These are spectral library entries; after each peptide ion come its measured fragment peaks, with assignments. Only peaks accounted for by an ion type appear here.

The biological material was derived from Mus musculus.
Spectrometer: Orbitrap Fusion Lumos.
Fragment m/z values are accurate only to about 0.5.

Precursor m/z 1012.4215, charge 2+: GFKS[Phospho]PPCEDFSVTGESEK
129.09 100 y1-H2O
147.13 17 y1
177.12 13 a2
205.10 11 b2
276.14 12 y2
363.27 15 y3
549.28 16 y5
589.37 11 b11-H3PO4++
650.29 30 y6
749.49 15 y7
769.36 11 a7
836.49 11 y8
983.53 13 y9
Assignment confidence: confident, 99%

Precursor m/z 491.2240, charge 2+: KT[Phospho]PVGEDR
175.14 41 y1
212.13 35 b2-H3PO4
272.15 12 y2-H2O
290.19 13 y2
310.16 23 b2
336.93 14 y6++
441.91 44 prec-H3PO4++
476.20 29 y4
575.26 17 y5
576.24 7 y5 M+1
654.29 7 y6-H2O
655.29 8 y6-NH3
672.35 100 y6
673.32 41 y6 M+1
755.34 43 y7-H3PO4
756.40 18 y7-H3PO4 M+1
Assignment confidence: confident, 99%

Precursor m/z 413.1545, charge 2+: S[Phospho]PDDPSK
129.09 62 y1-H2O
147.09 43 y1
167.03 94 b2-H3PO4
216.11 24 y2-H2O
234.13 100 y2
237.03 16 a2
265.07 38 b2
281.07 5 y5++
282.09 19 b3-H3PO4
331.18 9 y3
397.15 20 b4-H3PO4
398.09 5 b4-H3PO4 M+1
477.16 5 b4-H2O
494.17 5 b5-H3PO4
495.15 5 b4
543.21 8 y5-H2O
561.24 32 y5
562.22 10 y5 M+1
640.24 5 y6-H2O
658.24 26 y6
659.24 9 y6 M+1
Assignment confidence: confident, 99%